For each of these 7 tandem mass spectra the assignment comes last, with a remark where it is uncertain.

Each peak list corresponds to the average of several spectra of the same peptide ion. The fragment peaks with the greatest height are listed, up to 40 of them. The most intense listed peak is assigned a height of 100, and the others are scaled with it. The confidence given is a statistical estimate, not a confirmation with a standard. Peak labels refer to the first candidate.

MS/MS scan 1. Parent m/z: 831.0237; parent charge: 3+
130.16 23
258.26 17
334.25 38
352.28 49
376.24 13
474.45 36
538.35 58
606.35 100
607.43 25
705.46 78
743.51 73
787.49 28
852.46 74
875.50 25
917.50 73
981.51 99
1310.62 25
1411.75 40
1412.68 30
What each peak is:
ion	m/z
y(1)-NH3	130.16
y(2)-H2O	258.26
b(3)-H2O	334.25
b(3)	352.28
b(4)	538.35
y(6)	606.35
y(7)	705.46
y(21)-H2O 3+	787.49
y(8)	852.46
y(9)	981.51
y(12)	1310.62
b(12)	1411.75
b(12) isotope	1412.68
Shortlist:
1) IHTWPENSSEDDVEM[+15.9949]VDAGSEK (90%)

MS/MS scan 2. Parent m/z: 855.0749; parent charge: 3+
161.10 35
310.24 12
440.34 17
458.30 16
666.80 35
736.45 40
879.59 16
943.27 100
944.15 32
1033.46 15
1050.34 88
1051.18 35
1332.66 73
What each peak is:
ion	m/z
a(2)	161.10
y(12) 2+	666.80
y(6)	736.45
y(17) 2+ or b(18) 2+	943.27
y(19) 2+	1050.34
y(12)	1332.66
Shortlist:
1) GMFEDVNIILVGDHGMVGTC[+57.0215]DRK (60%)

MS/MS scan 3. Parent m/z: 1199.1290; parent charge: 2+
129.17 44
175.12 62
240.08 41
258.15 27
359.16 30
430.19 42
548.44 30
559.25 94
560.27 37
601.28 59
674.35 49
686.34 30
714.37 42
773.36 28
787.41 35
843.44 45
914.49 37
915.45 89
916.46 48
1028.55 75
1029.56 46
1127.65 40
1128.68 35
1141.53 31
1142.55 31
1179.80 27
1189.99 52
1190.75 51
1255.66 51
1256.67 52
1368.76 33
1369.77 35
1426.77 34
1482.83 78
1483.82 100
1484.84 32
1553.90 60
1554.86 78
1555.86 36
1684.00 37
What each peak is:
ion	m/z
y(1)	175.12
b(2)-H2O	240.08
b(2)	258.15
y(3)	359.16
y(4)	430.19
y(5)	559.25
y(5) isotope	560.27
b(5)	601.28
y(6)	674.35
a(6)	686.34
b(6)	714.37
y(7)	787.41
b(7)	843.44
b(8)	914.49
b(10)	1028.55
b(11)	1141.53
p-H2O 2+	1189.99
y(11)	1256.67
b(13)	1368.76
y(12)	1369.77
y(13)	1426.77
y(14)	1483.82
y(14) isotope	1484.84
y(15)	1554.86
y(15) isotope	1555.86
y(16)	1684.00
Shortlist:
1) KEVEDLEAGGIQVIQ[+0.9840]IDEAALR (95%)

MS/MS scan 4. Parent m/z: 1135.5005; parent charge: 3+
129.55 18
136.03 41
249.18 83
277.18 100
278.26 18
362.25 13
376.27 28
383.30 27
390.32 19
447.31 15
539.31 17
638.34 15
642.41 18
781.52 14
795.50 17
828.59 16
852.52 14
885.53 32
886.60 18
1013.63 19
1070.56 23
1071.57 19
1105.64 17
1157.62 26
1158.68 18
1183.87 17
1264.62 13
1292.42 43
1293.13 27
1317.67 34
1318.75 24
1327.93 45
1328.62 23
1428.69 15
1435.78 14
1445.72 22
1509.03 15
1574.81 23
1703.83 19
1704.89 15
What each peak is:
ion	m/z
immonium Y	136.03
a(2)	249.18
b(2)	277.18
a(3)	362.25
b(6) 2+	376.27
y(3)	383.30
b(3)	390.32
y(5)	642.41
y(7)	828.59
y(16) 2+	852.52
y(8)	885.53
y(8) isotope	886.60
y(10)	1013.63
y(11)	1070.56
y(11) isotope	1071.57
y(20) 2+	1105.64
y(12)	1157.62
y(12) isotope	1158.68
y(22) 2+	1183.87
y(24) 2+	1292.42
y(13)	1317.67
y(13) isotope	1318.75
y(25) 2+	1327.93
y(14)-NH3	1428.69
y(14)	1445.72
y(15) or a(14)	1574.81
y(16)	1703.83
y(16) isotope	1704.89
Shortlist:
1) IYIFDVAGC[+57.0215]GVEYDVEEQC[+57.0215]SGGAGGEC[+57.0215]VHVK (99%)

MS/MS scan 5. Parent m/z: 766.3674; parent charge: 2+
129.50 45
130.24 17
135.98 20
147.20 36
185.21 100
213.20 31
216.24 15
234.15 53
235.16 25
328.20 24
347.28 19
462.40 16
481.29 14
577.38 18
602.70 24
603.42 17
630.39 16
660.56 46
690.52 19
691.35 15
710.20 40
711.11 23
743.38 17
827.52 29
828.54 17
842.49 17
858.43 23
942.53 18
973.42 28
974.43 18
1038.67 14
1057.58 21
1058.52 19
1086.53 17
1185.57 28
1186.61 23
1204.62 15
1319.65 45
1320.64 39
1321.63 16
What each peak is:
ion	m/z
y(1)-NH3	130.24
y(1)	147.20
a(2)	185.21
b(2)	213.20
y(2)-H2O	216.24
y(2)	234.15
b(3)	328.20
y(3)	347.28
y(4)	462.40
y(5)	577.38
y(11) 2+	660.56
y(6)	690.52
y(12) 2+	710.20
y(7)	827.52
y(7) isotope	828.54
b(7)	842.49
y(8)	942.53
y(9)	1057.58
b(10)	1185.57
y(10)	1204.62
y(11)	1319.65
y(11) isotope	1320.64
Shortlist:
1) IVDFDDHLDDISK (99%)

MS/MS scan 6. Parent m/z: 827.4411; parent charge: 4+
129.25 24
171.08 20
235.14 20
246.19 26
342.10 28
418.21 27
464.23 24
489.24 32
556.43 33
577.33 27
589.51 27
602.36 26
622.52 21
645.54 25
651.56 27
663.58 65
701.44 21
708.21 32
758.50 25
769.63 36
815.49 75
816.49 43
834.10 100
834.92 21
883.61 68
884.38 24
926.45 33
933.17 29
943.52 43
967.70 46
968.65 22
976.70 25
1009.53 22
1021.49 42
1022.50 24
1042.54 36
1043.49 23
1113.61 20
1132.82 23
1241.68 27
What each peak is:
ion	m/z
y(2)	246.19
y(4)	418.21
y(5)	489.24
y(6)	602.36
y(7)	701.44
y(8)	758.50
y(9)	815.49
y(9) isotope	816.49
y(10)-NH3	926.45
y(10)	943.52
b(31) 3+	1021.49
y(11)	1042.54
y(11) isotope	1043.49
y(12)	1113.61
y(14)	1241.68
Shortlist:
1) KLTDKDPNVTVN[+0.9840]PDEVVSLGAAVQGGVLAGDVK (65%)
2) KLTDKDPN[+0.9840]VTVNPDEVVSLGAAVQGGVLAGDVK (35%)

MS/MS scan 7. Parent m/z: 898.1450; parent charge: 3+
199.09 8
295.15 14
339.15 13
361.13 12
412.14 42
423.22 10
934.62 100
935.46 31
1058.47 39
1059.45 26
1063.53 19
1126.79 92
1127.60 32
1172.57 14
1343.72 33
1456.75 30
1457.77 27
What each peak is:
ion	m/z
y(2)	361.13
b(4)-NH3	423.22
y(17) 2+	934.62
y(9)	1058.47
y(9) isotope	1059.45
y(20) 2+	1063.53
y(22) 2+	1126.79
y(12)	1343.72
y(13)	1456.75
y(13) isotope	1457.77
Shortlist:
1) IVNIGAAN[+0.9840]APSQVLATLSGHYGPVWR (50%)
2) IVN[+0.9840]IGAANAPSQVLATLSGHYGPVWR (20%)
3) IVNIGAANAPSQ[+0.9840]VLATLSGHYGPVWR (15%)

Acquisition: The sample was obtained from Zea mays. Fragmentation by HCD. Expect fragment mass errors of up to 0.5 m/z.